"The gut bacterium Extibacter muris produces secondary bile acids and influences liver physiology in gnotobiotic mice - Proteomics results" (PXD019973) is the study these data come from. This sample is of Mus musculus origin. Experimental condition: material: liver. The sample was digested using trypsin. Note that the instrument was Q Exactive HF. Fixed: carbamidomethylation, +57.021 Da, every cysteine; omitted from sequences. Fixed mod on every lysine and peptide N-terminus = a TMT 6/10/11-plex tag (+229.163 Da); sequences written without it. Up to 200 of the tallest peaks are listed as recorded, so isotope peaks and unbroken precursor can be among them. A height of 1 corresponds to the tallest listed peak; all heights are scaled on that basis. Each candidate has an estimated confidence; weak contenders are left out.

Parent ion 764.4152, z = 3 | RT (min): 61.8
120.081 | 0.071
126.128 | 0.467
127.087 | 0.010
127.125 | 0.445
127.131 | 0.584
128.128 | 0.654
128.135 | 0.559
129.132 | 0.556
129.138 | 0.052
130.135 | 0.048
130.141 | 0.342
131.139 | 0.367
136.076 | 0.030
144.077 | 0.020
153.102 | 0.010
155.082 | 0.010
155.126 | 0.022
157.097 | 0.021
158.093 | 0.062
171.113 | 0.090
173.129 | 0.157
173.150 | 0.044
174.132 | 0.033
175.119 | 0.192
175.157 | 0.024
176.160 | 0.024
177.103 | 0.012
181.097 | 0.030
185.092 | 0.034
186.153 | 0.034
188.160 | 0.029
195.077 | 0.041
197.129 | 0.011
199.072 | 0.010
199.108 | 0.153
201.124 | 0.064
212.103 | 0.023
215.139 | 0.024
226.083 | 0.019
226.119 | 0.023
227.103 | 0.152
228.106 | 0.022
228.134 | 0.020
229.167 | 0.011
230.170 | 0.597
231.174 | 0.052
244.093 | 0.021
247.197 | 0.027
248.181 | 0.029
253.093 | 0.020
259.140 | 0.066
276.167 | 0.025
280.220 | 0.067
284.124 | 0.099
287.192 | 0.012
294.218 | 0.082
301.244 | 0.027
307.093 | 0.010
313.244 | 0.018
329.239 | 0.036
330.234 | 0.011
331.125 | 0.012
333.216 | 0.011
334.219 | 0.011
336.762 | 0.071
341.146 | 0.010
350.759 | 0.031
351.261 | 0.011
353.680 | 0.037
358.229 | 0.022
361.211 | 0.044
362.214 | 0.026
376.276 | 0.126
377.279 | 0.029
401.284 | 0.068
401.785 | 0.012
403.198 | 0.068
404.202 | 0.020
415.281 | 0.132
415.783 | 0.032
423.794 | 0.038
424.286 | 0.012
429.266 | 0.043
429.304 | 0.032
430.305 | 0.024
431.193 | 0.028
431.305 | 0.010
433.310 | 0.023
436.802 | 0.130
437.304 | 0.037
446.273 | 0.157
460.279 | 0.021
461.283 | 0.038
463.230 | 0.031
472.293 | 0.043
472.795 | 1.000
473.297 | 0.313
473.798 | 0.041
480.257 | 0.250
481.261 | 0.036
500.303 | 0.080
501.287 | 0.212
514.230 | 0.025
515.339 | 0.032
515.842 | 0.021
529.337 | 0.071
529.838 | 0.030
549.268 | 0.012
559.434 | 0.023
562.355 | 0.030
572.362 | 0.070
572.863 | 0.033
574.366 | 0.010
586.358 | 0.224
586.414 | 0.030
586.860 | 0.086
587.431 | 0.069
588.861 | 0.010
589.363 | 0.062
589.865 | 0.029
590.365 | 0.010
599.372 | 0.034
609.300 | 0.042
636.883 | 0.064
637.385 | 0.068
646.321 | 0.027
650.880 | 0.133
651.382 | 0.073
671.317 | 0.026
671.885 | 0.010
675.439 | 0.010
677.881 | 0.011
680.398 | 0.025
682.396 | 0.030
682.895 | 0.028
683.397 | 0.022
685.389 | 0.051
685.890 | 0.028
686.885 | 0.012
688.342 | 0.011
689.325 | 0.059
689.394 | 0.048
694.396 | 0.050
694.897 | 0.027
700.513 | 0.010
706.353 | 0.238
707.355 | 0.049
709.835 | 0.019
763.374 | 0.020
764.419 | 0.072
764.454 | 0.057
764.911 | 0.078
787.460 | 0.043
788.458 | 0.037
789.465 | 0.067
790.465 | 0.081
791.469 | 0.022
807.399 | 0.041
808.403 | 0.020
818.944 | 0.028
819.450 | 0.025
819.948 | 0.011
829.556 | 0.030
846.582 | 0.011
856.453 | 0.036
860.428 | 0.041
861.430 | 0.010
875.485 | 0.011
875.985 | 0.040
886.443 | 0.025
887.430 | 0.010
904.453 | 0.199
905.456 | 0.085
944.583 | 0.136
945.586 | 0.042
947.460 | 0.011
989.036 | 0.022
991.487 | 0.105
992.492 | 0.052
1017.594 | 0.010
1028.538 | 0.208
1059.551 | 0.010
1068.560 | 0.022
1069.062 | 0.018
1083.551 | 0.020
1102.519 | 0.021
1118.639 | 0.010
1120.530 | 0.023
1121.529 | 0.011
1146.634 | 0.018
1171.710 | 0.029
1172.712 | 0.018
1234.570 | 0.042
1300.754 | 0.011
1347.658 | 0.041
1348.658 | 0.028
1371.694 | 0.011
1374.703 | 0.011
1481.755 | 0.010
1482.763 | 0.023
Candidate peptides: {"KLEDINESPTPEGFTR": 0.99}
Modifications: only the fixed ones
Monoisotopic mass: 2290.2211 Da
Backbone bonds with an ion: 14 of 15
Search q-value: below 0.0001
Source protein: Cytochrome P450 2A12 (Cyp2a12, P56593)
Location: 465-480
Precursor neutral mass: 2290.224 Da
Order taken from the database: G13-F14
Ions assigned: 472.795 [b4^2], 128.128 [reporter ion], 230.170 [cleaved tag], 127.131 [reporter ion], 128.135 [reporter ion], 129.132 [reporter ion], 126.128 [reporter ion], 127.125 [reporter ion], 131.139 [reporter ion], 130.141 [reporter ion], 473.297 [b4^2 M+1], 480.257 [y4], 706.353 [y6], 586.358 [b6^2], 904.453 [y8], 175.119 [y1], 199.108 [internal PT], 227.103 [internal PE], 944.583 [b4], 650.880 [b7^2], 415.281 [b3^2], 991.487 [y9], 284.124 [internal PEG], 171.113 [internal PT-CO], 586.860 [b6^2 M+1], 905.456 [y8 M+1], 294.218 [b1^2], 651.382 [b7^2 M+1], 764.419 [precursor^3], 529.337 [b5^2], 120.081 [F immonium], 587.431 [b1], 259.140 [y2-NH3], 158.093 [y1-NH3], 689.325 [y6-NH3], 129.138 [reporter ion], 231.174 [cleaved tag M+1], 992.492 [y9 M+1], 685.389 [b8-H2O^2], 694.396 [b8^2], 707.355 [y6 M+1], 130.135 [reporter ion], 609.300 [y5], 1234.570 [y11], 945.586 [b4 M+1], 807.399 [y7], 1347.658 [y12], 473.798 [b4^2 M+2], 353.680 [y6^2], 481.261 [y4 M+1], 185.092 [internal SP], 415.783 [b3^2 M+1], 350.759 [b2^2], 463.230 [y4-NH3], 529.838 [b5^2 M+1], 181.097 [internal PT-H2O], 829.556 [b3], 1171.710 [b6], 685.890 [b8-H2O^2 M+1], 1348.658 [y12 M+1], 431.193 [internal PEGF], 694.897 [b8^2 M+1], 276.167 [y2], 886.443 [y8-H2O], 1120.530 [y10], 559.434 [a1], 228.106 [internal PE M+1], 1102.519 [y10-H2O], 244.093 [internal NE], 157.097 [internal SP-CO], 228.134 [internal IN], 808.403 [y7 M+1], 226.083 [internal NE-H2O], 1172.712 [b6 M+1], 331.125 [internal NES], 351.261 [b2^2 M+1], 1121.529 [y10 M+1], 688.342 [y6-H2O], 1300.754 [b7], 700.513 [b2], 887.430 [y8-NH3]